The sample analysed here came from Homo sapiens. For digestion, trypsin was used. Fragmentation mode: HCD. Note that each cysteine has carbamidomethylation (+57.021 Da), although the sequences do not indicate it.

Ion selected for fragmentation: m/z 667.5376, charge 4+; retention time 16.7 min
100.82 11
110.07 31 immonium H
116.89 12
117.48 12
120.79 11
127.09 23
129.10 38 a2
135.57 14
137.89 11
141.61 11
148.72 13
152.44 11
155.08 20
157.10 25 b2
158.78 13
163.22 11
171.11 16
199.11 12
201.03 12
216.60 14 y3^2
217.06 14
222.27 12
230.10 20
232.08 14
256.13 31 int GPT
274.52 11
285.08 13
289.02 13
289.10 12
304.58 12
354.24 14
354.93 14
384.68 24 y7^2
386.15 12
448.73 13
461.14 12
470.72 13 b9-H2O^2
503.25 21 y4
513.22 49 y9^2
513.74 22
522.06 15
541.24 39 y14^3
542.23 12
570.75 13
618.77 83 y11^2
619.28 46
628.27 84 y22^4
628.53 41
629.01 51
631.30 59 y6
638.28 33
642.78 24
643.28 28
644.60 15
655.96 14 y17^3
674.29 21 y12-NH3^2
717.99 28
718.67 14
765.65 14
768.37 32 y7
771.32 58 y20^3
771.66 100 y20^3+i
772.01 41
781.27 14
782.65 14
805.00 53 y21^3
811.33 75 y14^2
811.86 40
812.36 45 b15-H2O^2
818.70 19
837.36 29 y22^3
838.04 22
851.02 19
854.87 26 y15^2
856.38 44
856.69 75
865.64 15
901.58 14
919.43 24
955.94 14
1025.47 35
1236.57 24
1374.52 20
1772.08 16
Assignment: VGPTCADEKSPCQPNPCHGAAPCR via the M+1 peak
Confidence: fairly high
Other candidates: none close
Mods: only the fixed ones
Formula: C106H168N36O37S4
Share of listed intensity explained: 44%
Protein's organism: Homo sapiens